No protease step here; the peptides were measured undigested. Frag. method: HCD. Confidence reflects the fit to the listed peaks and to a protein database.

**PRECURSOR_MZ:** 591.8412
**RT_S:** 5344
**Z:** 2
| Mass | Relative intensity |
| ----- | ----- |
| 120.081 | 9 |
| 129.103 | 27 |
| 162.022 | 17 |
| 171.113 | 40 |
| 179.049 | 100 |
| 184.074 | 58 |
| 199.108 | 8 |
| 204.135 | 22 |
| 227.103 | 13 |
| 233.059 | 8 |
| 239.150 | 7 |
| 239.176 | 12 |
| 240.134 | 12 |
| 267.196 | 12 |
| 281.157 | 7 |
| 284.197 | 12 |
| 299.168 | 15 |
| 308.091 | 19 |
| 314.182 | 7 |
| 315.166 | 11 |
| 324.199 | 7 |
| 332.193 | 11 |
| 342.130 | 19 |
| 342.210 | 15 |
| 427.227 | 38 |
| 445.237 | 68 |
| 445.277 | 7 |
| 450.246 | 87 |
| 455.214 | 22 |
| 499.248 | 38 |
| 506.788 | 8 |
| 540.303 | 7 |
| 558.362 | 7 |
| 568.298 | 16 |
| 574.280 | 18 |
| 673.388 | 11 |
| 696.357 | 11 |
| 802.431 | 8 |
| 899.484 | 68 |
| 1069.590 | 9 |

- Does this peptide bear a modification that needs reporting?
  No.

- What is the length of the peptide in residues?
  Number of residues: 11.

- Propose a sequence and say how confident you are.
  IGLPEDLIQKG, 0.99

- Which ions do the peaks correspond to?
  171.113 is b2, 204.135 is y2, 284.197 is b3, 314.182 is y3-H2O, 315.166 is y3-NH3, 332.193 is y3, 342.130 is internal-PED, 445.277 is y4, 450.246 is y8²⁺, 455.214 is internal-LPED, 506.788 is y9²⁺, 558.362 is y5, 568.298 is internal-PEDLI, 673.388 is y6, 696.357 is internal-PEDLIQ, 802.431 is y7, 899.484 is y8, 1069.590 is y10

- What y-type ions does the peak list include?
  y2, y3, y4, y5, y6, y7, y8, y9 and y10.